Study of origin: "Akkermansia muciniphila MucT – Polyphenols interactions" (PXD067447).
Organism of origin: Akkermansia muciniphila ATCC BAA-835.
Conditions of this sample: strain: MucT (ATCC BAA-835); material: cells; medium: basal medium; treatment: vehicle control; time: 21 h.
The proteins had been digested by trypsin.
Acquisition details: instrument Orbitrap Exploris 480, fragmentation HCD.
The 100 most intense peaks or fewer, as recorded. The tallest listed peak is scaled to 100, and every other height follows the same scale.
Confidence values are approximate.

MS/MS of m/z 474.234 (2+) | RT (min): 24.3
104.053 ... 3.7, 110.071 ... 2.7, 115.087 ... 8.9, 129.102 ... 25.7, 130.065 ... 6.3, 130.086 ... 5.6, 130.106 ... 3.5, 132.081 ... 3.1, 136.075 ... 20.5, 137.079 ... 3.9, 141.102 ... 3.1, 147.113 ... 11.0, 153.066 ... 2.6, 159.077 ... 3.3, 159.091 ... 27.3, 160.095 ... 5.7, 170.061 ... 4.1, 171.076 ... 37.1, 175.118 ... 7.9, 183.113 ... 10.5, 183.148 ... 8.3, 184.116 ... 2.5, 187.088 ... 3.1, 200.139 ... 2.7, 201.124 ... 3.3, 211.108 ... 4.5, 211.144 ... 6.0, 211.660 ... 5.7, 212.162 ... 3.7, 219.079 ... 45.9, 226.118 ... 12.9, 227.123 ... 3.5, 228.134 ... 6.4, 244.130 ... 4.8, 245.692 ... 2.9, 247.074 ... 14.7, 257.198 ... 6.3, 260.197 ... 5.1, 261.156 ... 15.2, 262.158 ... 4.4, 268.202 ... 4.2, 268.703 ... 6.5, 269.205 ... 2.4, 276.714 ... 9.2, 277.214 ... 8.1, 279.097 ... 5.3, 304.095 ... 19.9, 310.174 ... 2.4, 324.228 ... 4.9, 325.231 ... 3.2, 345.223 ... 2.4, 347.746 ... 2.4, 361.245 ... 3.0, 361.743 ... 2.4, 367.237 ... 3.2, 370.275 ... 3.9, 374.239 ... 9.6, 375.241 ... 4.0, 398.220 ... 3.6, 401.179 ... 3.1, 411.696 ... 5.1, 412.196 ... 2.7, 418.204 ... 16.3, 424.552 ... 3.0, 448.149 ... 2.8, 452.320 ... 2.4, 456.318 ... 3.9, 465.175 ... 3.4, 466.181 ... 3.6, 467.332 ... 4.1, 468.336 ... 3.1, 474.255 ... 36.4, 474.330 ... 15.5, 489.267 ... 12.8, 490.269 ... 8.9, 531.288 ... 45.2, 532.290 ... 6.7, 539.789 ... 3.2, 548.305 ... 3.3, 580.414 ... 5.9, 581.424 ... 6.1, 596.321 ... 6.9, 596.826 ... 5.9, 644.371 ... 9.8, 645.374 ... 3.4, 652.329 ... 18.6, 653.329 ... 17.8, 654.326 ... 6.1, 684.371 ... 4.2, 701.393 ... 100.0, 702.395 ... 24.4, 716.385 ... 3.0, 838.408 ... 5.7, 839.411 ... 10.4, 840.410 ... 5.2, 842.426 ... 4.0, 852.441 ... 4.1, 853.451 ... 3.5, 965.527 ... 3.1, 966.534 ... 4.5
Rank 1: DMGLLNER
Confidence: 0.99
Runners-up: -
Modifications: none; Formula: C38H66N12O14S; Calculated mass: 946.4542 Da; Share of listed intensity explained: 34%; Backbone bonds with an ion: 5 of 7; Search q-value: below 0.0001; Organism: Akkermansia muciniphila; Order taken from the database: D1-M2, N6-E7
Annotation:
104.053 imm. M
175.118 y1
219.079 a2
247.074 b2
304.095 b3
401.179 y3-NH3
418.204 y3
531.288 y4
532.290 y4 isotope
644.371 y5
645.374 y5 isotope
684.371 y6-NH3
701.393 y6
702.395 y6 isotope
Probable second peptide in the scan: KKPILWYDINK [z=3] - y1 147.113, b2 257.198, y2 261.156, y3 374.239, b4 467.332, y4 489.267, b5 580.414, y5 652.329, y6 838.408